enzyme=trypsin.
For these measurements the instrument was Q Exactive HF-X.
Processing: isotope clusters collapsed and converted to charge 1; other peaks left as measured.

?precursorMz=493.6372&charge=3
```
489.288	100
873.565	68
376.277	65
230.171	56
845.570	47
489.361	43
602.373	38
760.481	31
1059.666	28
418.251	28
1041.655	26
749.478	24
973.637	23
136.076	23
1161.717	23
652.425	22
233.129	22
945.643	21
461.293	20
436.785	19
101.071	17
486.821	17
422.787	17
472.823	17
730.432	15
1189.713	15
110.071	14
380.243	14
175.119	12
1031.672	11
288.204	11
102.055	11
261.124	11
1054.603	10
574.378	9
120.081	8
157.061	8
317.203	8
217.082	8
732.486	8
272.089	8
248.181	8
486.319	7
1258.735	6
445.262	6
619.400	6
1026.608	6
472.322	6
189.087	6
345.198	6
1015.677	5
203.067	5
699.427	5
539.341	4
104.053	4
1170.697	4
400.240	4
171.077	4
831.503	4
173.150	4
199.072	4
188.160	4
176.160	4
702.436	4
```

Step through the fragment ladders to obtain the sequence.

The precursor m/z of 493.6372 at charge 3+ translates to a neutral mass of 1477.890 Da.

Start at 19.018 (water plus a proton) and follow the y series from the C-terminus:
y1 376.277: +357.259 = K(+229.16)
y2 489.361: +113.084 = L/I
y3 652.425: +163.064 = Y
y4 749.478: +97.053 = P
End of the y ladder to MH+: 729.42 = a gap, not read here

b series from the N-terminal end, starting value H+ (1.007):
b1 317.203: +316.196 = S with the terminal +229.16
b2 418.251: +101.048 = T
b3 489.288: +71.037 = A
b4 602.373: +113.085 = L/I
b5 730.432: +128.059 = Q

Assigned peptide [TMT6plex]-STALQPYIK[TMT6plex], theoretical mass 1477.891 Da. The mass differences alone cannot distinguish L from I.

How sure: 0.99
Peak labels: 101.071: imm. Q, 136.076: imm. Y, 230.171: cleaved tag, 317.203: b1+, 376.277: y1+, 400.240: b2-H2O+, 418.251: b2+, 461.293: a3+, 489.288: b3+, 489.361: y2+, 574.378: a4+, 602.373: b4+, 652.425: y3+, 702.436: a5+, 730.432: b5+, 749.478: y4+